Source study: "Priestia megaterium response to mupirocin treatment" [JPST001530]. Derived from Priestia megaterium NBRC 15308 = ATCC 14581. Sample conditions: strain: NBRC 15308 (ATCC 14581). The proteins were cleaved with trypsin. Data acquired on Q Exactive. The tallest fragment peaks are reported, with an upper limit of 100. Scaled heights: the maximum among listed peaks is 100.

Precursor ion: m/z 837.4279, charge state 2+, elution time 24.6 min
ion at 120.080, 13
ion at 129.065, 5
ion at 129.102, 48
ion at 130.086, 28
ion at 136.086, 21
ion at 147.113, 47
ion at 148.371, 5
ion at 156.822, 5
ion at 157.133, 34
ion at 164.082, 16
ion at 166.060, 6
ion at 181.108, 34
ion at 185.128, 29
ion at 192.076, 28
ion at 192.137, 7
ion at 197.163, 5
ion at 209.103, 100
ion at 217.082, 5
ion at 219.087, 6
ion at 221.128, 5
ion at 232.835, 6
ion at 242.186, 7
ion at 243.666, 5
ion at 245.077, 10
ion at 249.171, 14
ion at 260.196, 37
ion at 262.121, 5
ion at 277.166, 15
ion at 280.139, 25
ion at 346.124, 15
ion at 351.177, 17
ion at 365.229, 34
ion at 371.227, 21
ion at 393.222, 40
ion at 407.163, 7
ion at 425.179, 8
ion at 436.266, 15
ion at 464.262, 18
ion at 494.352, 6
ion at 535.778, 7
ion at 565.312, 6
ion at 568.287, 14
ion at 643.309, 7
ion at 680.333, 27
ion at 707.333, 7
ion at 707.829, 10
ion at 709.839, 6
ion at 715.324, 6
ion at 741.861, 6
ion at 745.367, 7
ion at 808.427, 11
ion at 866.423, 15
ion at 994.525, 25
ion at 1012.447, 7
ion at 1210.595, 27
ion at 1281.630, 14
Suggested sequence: AIAHATDKNFTDEIK (firm, 99%)
Chemical formula: C73H116N20O25; Precursor mass error: -0.5 ppm; Share of listed intensity explained: 76%; Bond coverage: 10 of 14; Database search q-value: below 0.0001; Source protein: Thioredoxin (trxA, A0A0B6AGM2); Protein positions: 2-16; Precursor neutral mass: 1672.841 Da; Order not shown by the fragments: A1-I2, N9-D12
Fragment annotation:
120.080 Imm-F
129.102 y1-H2O
130.086 y1-NH3
147.113 y1
157.133 a2
181.108 internal AH-CO
185.128 b2
209.103 internal AH
217.082 internal TD
242.186 y2-H2O
245.077 internal DE
260.196 y2
262.121 internal NF
280.139 internal AHA
346.124 internal TDE
365.229 a4
371.227 y3-H2O
393.222 b4
425.179 internal HATD
436.266 a5
464.262 b5
565.312 b6
643.309 b12^2
680.333 b7
707.829 b13^2
709.839 y12^2
745.367 y13^2
808.427 b8
866.423 y7
994.525 y8
1210.595 y10
1281.630 y11